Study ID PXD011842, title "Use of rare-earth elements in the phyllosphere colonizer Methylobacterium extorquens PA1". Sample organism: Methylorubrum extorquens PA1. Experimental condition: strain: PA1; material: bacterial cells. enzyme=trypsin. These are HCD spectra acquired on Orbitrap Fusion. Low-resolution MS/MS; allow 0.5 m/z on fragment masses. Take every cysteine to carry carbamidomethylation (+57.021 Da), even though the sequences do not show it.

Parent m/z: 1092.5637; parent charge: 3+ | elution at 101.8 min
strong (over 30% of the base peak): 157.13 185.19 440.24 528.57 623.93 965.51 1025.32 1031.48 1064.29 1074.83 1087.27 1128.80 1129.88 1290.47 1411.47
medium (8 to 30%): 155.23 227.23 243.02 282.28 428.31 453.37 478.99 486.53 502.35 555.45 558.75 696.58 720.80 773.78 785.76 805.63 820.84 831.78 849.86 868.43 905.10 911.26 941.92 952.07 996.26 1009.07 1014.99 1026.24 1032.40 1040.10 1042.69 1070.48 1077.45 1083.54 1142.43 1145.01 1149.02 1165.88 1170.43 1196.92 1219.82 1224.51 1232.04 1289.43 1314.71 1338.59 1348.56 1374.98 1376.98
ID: AIAQAGADWIHLDVMDGHFVPNISFGPAVVK
Assignment confidence: probable, 90%
Molecular formula: C151H227N39O41S
Explained intensity: 27%
Taxon: Methylorubrum extorquens
Precursor neutral mass: 3274.669 Da
Residues the ladder does not order: A1-I2, A3-A5, G6-W9, I10-L12, D13-H18, P21-K31
Peak labels: 157.13 a2; 185.19 b2; 1014.99 y19^2; 1025.32 b19^2; 1031.48 y10 or y29^3; 1074.83 b20^2; 1128.80 y11; 1129.88 y11 iso1; 1196.92 y22^2; 1374.98 y13; 1411.47 y26^2